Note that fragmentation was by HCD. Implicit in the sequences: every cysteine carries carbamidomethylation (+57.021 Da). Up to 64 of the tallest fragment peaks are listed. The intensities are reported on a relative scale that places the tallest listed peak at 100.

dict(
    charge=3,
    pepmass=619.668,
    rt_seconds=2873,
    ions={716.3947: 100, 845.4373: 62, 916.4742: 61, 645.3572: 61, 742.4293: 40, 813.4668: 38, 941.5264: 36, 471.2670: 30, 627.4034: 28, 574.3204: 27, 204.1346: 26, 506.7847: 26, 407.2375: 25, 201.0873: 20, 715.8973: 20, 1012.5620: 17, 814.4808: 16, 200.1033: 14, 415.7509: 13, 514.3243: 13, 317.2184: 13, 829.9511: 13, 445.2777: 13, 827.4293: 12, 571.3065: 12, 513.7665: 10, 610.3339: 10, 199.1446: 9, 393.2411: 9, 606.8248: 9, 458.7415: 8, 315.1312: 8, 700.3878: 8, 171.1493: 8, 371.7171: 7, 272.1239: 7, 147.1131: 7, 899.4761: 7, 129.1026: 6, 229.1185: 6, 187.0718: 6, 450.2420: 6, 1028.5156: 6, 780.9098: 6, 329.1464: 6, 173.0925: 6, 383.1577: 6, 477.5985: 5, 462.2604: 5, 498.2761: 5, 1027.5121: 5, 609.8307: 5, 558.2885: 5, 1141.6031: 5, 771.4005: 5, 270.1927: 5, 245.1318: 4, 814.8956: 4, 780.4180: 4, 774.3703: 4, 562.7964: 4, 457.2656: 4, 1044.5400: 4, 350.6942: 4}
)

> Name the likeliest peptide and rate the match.
  LRMLIDAQAEAAEQLGK, firm, 99%

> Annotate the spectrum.
716.3947 y7 | 845.4373 y8 | 916.4742 y9 | 645.3572 y6 | 742.4293 b6 | 813.4668 b7 | 941.5264 b8 | 471.2670 b8++ | 627.4034 b5 | 574.3204 y5 | 204.1346 y2 | 506.7847 b9++ | 407.2375 b7++ | 201.0873 int. AE | 1012.5620 b9 | 200.1033 int. AQ | 317.2184 y3 | 445.2777 y4 | 827.4293 b15++ | 571.3065 b10++ | 513.7665 y10-H2O++ | 606.8248 b11++ | 458.7415 y9++ | 315.1312 int. DAQ | 371.7171 b6++ | 272.1239 int. AEA | 147.1131 y1 | 129.1026 y1-H2O | 229.1185 int. ID | 187.0718 int. DA | 1028.5156 y10-NH3 isotope | 329.1464 int. QAE | 173.0925 int. AE-CO | 462.2604 b8-H2O++ | 498.2761 b9-NH3++ | 1027.5121 y10-NH3 | 558.2885 y11++ | 1141.6031 b10 | 270.1927 b2 | 245.1318 int. ML | 562.7964 b10-NH3++ | 1044.5400 y10